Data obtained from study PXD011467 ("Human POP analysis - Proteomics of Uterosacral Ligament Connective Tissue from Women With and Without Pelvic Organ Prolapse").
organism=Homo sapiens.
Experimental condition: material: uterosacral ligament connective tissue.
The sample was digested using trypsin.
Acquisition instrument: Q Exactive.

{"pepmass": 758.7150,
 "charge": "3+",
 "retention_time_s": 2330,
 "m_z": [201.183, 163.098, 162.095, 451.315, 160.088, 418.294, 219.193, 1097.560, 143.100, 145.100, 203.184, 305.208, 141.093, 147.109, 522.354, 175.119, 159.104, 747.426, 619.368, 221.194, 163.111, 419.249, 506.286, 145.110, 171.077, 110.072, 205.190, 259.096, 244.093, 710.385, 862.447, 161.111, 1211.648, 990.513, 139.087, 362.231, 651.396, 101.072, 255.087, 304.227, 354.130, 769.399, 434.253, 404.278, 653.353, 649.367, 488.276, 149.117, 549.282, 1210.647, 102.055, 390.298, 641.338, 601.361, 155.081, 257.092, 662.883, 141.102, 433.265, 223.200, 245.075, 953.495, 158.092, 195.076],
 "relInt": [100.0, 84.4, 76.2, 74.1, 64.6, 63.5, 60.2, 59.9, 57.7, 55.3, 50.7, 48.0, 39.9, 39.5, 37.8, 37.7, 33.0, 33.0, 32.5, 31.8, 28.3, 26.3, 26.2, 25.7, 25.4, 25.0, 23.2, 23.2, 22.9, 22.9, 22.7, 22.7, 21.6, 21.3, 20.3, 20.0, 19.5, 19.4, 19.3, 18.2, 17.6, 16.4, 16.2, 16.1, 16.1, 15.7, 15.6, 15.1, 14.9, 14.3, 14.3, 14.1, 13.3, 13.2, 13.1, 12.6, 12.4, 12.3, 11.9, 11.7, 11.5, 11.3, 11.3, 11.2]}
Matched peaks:
y1+: 451.315
y2+: 522.354
y3+: 651.396
b1+: 419.249
b2+: 506.286
b3+: 619.368
b4+: 747.426
b5+: 862.447
b6+: 990.513
b2-H2O+: 488.276
b3-H2O+: 601.361
immonium Q: 101.072
immonium E: 102.055
whole tag: 305.208
Candidate: (+304.21)-NSLQDQLDEEM(+15.99)EAK(+304.21)
Confidence: 0.99
Modified residues: an iTRAQ 8-plex tag on the N-terminus, oxidation on M11 and an iTRAQ 8-plex tag on K14
Chemical formula: C80[13C]14H156N24[15N]2O36S
Precursor mass error: -3.3 ppm
Matched intensity: 22%
Backbone bonds with an ion: 9 of 13
Source protein: Myosin-11 (MYH11, P35749)
Location: 1346-1359
Observed mass: 2273.123 Da